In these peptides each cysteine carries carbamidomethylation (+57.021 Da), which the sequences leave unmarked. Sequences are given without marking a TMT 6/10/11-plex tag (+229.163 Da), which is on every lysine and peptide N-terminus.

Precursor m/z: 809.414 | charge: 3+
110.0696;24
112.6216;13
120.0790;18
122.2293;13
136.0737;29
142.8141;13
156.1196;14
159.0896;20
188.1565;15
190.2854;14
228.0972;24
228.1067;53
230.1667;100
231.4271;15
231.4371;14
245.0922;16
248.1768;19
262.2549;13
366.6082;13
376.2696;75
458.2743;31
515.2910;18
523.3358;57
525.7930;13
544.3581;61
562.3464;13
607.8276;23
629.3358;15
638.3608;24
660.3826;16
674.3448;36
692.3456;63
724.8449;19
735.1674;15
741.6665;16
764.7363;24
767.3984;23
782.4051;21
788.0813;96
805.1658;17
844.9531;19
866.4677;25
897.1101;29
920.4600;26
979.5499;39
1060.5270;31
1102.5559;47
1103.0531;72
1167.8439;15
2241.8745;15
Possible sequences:
- LDSELRNM[+15.9949]QDLVEDFK - 99%
Modified residues: oxidation on M8 | Explained intensity: 36% | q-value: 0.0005 | Protein match: Keratin, type II cytoskeletal 5 (KRT5, P13647) | Measured neutral mass: 2425.220 Da | Residues the ladder does not order: L1-D2, S3-E4, L5-D10
Identified fragments:
110.0696;24 "unassigned"
112.6216;13 "unassigned"
120.0790;18 "F immonium"
122.2293;13 "unassigned"
136.0737;29 "unassigned"
142.8141;13 "unassigned"
156.1196;14 "unassigned"
159.0896;20 "unassigned"
188.1565;15 "unassigned"
190.2854;14 "unassigned"
228.0972;24 "unassigned"
228.1067;53 "unassigned"
230.1667;100 "cleaved tag"
231.4271;15 "unassigned"
231.4371;14 "unassigned"
245.0922;16 "unassigned"
248.1768;19 "unassigned"
262.2549;13 "unassigned"
366.6082;13 "unassigned"
376.2696;75 "y1"
458.2743;31 "b2"
515.2910;18 "unassigned"
523.3358;57 "y2"
525.7930;13 "unassigned"
544.3581;61 "unassigned"
562.3464;13 "unassigned"
607.8276;23 "unassigned"
629.3358;15 "unassigned"
638.3608;24 "y3"
660.3826;16 "unassigned"
674.3448;36 "b4"
692.3456;63 "unassigned"
724.8449;19 "unassigned"
735.1674;15 "unassigned"
741.6665;16 "unassigned"
764.7363;24 "unassigned"
767.3984;23 "y4"
782.4051;21 "unassigned"
788.0813;96 "p-CH4SO+++"
805.1658;17 "unassigned"
844.9531;19 "unassigned"
866.4677;25 "y5"
897.1101;29 "unassigned"
920.4600;26 "unassigned"
979.5499;39 "y6"
1060.5270;31 "unassigned"
1102.5559;47 "unassigned"
1103.0531;72 "unassigned"
1167.8439;15 "unassigned"
2241.8745;15 "unassigned"

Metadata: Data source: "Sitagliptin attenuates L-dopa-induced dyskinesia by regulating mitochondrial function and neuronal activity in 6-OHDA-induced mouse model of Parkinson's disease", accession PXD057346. The sample was taken from Mus musculus. Experimental condition: run type: fraction series; material: striatum; mixed conditions: vehicle + L-dopa and sitagliptin + L-dopa; fraction: fraction 11. The enzyme used for digestion was trypsin. Instrument used: Orbitrap Exploris 240. Fragmentation used: HCD.